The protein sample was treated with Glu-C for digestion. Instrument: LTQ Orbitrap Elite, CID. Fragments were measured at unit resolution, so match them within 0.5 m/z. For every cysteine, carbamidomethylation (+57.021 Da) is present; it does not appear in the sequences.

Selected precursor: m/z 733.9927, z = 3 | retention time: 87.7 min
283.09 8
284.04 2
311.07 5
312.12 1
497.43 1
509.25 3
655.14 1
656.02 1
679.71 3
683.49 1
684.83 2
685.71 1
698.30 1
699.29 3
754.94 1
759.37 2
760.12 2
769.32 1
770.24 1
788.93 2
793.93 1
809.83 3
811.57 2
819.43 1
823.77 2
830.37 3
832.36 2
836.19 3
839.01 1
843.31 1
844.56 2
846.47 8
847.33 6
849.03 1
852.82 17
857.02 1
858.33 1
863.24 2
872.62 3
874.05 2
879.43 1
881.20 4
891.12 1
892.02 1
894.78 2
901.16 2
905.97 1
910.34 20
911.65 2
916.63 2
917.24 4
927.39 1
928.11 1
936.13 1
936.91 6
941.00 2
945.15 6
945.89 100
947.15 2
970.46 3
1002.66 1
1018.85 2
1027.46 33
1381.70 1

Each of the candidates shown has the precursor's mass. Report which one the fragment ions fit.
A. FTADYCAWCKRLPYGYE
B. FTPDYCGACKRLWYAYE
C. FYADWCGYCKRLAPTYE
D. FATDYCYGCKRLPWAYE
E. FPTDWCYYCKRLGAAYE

The answer is C. Matches among the b and y ions: 5 for A, 7 for B, 14 for C, 5 for D and 8 for E.

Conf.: confident
Labelled peaks:
- y(4), 509.25
- y(12)(2+), 759.37
- y(13)(2+), 852.82
- y(14)(2+), 910.34
- b(13)(2+), 846.47
- a(2), 283.09
- y(15)(2+) or b(15)(2+), 945.89